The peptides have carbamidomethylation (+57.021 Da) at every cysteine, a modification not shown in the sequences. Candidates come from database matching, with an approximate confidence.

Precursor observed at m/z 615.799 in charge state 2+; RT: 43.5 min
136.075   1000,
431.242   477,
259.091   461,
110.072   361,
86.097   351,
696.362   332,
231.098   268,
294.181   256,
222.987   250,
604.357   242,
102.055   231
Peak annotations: 294.181 -> y2 | 431.242 -> y3 | 696.362 -> y6 | 259.091 -> b2 | 102.055 -> a1 | 231.098 -> a2 | 86.097 -> immonium L/I | 110.072 -> immonium H | 136.075 -> immonium Y
Interpretation: EEYLAGHHFK (90%)
Elemental formula: C57H79N15O16
Bonds covered: 4 of 9
Organism: Streptococcus pneumoniae
Precursor neutral mass: 1229.583 Da

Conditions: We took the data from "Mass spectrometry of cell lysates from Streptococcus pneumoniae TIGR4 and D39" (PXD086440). Species in the dataset: Streptococcus pneumoniae TIGR4 and Streptococcus pneumoniae D39. The sample: strain: D39; genotype: wild type; material: cell lysate; extract: size-exclusion fractions 4-5, >10 kDa, SDS-PAGE band. Digest: trypsin. Mass spectrometer used: Q Exactive HF.